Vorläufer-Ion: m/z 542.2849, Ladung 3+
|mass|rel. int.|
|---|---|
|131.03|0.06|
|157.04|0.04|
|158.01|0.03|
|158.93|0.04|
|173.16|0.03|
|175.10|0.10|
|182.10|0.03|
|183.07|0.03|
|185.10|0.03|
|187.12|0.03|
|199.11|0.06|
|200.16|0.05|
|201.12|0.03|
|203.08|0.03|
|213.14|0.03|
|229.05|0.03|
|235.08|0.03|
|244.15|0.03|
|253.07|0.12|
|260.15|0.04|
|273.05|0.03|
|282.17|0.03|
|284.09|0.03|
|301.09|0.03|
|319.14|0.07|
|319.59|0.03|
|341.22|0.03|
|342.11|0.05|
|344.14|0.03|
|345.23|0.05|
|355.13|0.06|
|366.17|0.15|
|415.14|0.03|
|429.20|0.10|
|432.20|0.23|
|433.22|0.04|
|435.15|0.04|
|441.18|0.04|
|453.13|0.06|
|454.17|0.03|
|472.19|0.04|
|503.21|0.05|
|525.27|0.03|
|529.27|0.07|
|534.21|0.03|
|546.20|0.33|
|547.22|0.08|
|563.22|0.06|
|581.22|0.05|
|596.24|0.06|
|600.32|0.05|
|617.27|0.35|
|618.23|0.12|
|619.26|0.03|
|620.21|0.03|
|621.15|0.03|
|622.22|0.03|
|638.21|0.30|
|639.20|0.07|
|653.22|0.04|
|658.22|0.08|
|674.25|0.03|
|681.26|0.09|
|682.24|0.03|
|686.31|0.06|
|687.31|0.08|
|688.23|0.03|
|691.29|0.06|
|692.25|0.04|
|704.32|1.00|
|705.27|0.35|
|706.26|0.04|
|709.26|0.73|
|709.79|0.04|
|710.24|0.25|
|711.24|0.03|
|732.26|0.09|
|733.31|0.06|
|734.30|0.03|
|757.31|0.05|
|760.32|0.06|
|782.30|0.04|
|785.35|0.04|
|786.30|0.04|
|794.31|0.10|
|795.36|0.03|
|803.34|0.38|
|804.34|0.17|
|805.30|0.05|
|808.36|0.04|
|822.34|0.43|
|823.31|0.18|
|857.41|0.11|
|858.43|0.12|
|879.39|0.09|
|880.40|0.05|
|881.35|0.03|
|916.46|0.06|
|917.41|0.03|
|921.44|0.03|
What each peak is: 175.10: y1+, 345.23: y3+, 432.20: y4+, 546.20: y5+, 617.27: y6+, 704.32: y7+, 803.34: y8+, 916.46: y9+, 253.07: b2+, 366.17: b3+, 453.13: b4+, 581.22: b5+, 638.21: b6+, 709.26: b7+, 822.34: b8+, 921.44: b9+, 435.15: b4-H2O+, 563.22: b5-H2O+, 620.21: b6-H2O+, 691.29: b7-H2O+, 681.26: a7+ or b14-H2O++, 687.31: y7-NH3+ or y14++, 433.22: y4+ 13C, 547.22: y5+ 13C, 618.23: y6+ 13C, 639.20: b6+ 13C, 705.27: y7+ 13C, 823.31: b8+ 13C, 917.41: y9+ 13C
Proposed sequence: DHLSQGALVSANSVAR, probability 0.99
Elemental formula: C67H113N23O24; Calculated monoisotopic mass: 1623.8329 Da; Error: -0.0 ppm; Explained intensity: 61%; Bonds covered: 13 of 15; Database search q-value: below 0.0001; Protein: Protein RecA (recA, Q111E0); Position in protein: 328-343; Species: Trichodesmium erythraeum; Precursor neutral mass: 1623.833 Da; Residues whose order the peaks leave open: D1-H2, V14-A15

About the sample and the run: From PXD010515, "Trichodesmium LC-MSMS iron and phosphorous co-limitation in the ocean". The sample originates from Trichodesmium erythraeum IMS101. The sample: strain: IMS101. Peptides were produced with trypsin as the protease. Run on Orbitrap Fusion. Fragments were measured at unit resolution, so match them within 0.5 m/z.